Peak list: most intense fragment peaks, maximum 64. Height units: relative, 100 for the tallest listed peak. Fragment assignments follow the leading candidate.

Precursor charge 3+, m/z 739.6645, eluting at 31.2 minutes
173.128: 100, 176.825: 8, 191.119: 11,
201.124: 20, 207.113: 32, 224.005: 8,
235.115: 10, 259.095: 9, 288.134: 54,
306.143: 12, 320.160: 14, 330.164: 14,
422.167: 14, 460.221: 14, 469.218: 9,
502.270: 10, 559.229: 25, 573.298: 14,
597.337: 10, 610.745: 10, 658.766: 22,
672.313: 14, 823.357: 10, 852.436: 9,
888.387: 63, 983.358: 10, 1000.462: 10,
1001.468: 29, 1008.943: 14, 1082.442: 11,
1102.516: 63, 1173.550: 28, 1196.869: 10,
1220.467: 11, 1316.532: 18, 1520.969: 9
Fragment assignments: 173.13 [a2], 201.12 [b2], 330.16 [b3], 658.77 [y11²⁺], 823.36 [y14²⁺], 983.36 [y8], 1008.94 [y17²⁺], 1082.44 [y9], 1316.53 [y11]
What it could be:
- SIEEITDLPHVDNSDNC(cam)MK (90%)
Elemental formula: C90H145N25O36S2
Theoretical neutral mass: 2215.9725 Da
Precursor error: -0.4 ppm
Matched intensity: 30%
Backbone bonds with an ion: 6 of 18
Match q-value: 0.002
Observed mass: 2215.972 Da

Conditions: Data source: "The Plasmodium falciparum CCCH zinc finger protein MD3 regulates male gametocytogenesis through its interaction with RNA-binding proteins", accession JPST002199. BioID proximity labelling in gametocytes, streptavidin enrichment of biotinylated proteins, then LC-MS/MS proteomics. Recorded for this sample: organism: Plasmodium falciparum. Protease: trypsin. The technique used to fragment the peptides was HCD.